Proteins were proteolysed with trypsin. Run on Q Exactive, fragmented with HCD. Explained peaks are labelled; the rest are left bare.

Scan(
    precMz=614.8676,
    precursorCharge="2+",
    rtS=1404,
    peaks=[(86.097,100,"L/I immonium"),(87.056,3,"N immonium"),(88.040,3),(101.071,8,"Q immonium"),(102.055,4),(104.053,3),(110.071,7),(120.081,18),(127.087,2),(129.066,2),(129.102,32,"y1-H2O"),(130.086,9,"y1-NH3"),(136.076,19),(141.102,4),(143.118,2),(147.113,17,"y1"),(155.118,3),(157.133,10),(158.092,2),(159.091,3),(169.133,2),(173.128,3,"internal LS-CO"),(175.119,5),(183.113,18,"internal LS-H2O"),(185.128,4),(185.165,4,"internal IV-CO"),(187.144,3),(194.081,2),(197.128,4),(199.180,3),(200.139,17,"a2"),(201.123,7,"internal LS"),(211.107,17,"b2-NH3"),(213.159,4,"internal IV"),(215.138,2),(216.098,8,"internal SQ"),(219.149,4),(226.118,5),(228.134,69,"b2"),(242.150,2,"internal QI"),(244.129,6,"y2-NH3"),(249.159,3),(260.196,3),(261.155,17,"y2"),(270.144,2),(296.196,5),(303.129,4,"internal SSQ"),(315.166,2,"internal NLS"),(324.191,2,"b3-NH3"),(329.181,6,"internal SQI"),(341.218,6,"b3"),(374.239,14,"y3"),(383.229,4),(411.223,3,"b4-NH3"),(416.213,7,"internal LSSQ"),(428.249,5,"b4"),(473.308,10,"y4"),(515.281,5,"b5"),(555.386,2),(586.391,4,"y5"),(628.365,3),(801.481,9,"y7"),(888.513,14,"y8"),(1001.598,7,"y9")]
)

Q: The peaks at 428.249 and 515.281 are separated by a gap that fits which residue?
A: That is a gap of 87.032, so it matches serine (S) (residue mass 87.032).

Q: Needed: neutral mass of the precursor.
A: 1227.721 Da. Working: subtract the proton mass 1.00728 from the m/z, then multiply by 2.

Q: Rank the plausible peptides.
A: LNLSSQIVLNK
Certainty: confident

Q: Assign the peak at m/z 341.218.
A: It is b3 at m/z 341.218: the first 3 residues (LNL), charge 1+.